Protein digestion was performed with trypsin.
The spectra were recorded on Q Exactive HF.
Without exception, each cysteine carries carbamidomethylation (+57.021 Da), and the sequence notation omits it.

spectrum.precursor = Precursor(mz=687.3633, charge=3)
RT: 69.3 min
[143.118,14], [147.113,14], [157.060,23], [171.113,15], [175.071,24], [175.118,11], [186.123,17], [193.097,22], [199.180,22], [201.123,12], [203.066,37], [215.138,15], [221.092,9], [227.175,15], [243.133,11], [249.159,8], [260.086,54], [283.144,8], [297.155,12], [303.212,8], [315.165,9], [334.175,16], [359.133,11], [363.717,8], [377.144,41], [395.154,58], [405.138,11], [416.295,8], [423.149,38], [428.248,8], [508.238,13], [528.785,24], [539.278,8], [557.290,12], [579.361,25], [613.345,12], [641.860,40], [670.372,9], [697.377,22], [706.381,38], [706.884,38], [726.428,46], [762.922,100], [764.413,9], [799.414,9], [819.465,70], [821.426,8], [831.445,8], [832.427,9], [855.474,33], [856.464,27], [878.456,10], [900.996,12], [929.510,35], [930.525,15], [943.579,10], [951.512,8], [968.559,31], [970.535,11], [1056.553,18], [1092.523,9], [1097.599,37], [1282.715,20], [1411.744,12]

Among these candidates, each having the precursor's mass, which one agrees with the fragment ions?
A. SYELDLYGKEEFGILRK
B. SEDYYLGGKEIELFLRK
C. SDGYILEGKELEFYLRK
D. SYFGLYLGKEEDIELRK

The answer is SDGYILEGKELEFYLRK, option C. The b and y ion matches total 4 for A, 3 for B, 22 for C and 3 for D.

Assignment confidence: 99%
Peak assignments: y1+ 147.113 | a2+ 175.071 | int(GK) 186.123 | int(GY-CO) 193.097 | int(IL-CO) 199.180 | b2+ 203.066 | int(LE-CO) 215.138 | int(GY) 221.092 | int(IL) 227.175 | int(LE) 243.133 | b3+ 260.086 | int(EGK-H2O) 297.155 | y2+ 303.212 | int(EGK) 315.165 | int(GYI) 334.175 | y5++ 363.717 | a4+ 395.154 | b4-H2O+ 405.138 | y3+ 416.295 | b4+ 423.149 | int(LEGK) 428.248 | y4+ 579.361 | y9++ 613.345 | y10++ 641.860 | y11-H2O++ 697.377 | y11++ 706.381 | y11++ 13C 706.884 | y5+ 726.428 | y12++ 762.922 | y13++ 819.465 | y6+ 855.474 | y14++ 900.996 | y15++ 929.510 | y7+ 968.559 | b10+ 1092.523 | y8+ 1097.599 | y10+ 1282.715 | y11+ 1411.744